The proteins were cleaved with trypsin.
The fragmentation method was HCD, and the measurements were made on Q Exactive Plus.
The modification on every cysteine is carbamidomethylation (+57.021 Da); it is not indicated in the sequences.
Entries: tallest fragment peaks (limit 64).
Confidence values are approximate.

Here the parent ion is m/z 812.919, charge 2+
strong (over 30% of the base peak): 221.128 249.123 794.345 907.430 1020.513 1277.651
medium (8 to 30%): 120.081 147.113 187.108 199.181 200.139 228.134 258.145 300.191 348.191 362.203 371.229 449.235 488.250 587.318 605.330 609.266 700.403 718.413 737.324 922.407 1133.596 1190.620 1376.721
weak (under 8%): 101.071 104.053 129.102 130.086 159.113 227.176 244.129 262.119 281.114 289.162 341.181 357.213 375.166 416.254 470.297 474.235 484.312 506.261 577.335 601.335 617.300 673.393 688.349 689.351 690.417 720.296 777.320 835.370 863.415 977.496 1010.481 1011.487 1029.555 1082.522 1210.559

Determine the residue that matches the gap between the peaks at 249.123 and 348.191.
The gap equals 99.068 and corresponds to valine (V), which has a residue mass of 99.068.

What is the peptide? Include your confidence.
TFVSGLLIGQCSSQK
Reliability: 99%

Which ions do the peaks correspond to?
794.345	y7
249.123	b2
221.128	a2
907.430	y8
1020.513	y9
1277.651	y12
120.081	F immonium
1190.620	y11
609.266	y5
587.318	b6-H2O
1376.721	y13
187.108	VS internal
605.330	b6
258.145	y2-NH3
348.191	b3
449.235	y4
700.403	b7-H2O
1133.596	y10
371.229	SGLL internal
737.324	y6
362.203	y3
199.181	LL-CO internal
147.113	y1
718.413	b7
577.335	a6
474.235	b5-H2O
227.176	LL internal
357.213	VSGL internal
129.102	y1-H2O
101.071	Q immonium
720.296	y6-NH3
159.113	VS-CO internal
777.320	y7-NH3
244.129	VSG internal
130.086	y1-NH3
690.417	a7